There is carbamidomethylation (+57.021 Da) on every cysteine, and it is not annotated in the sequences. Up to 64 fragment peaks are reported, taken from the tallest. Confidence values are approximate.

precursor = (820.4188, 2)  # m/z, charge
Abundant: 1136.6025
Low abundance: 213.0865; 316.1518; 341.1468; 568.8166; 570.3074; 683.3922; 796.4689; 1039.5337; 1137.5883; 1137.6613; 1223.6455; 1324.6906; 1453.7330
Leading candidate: SVETSPNELLTFFR, 99%
PTMs: none; Calculated monoisotopic mass: 1638.8253 Da; Precursor mass error: -1.4 ppm; Intensity explained: 98%; Backbone bonds with an ion: 8 of 13; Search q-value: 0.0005; Source protein: pyruvate dehydrogenase (acetyl-transferring) (COLO4_36275, A0A1R3GA95); Species: Corchorus olitorius; Precursor neutral mass: 1638.823 Da; Residues the ladder does not order: S1-V2, N7-E8, T11-R14
Peaks accounted for:
316.15  b3
341.15  int PNE
568.82  y9++
570.31  y4
683.39  y5
796.47  y6
1039.53  y8
1136.60  y9
1137.59  y9 M+1
1223.65  y10
1324.69  y11
1453.73  y12

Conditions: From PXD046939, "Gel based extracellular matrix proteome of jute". The material is from Corchorus olitorius. Experimental condition: strain: O-4; material: seedling. The peptides come from proteins digested with trypsin. Mass spectrometer used: TripleTOF 6600.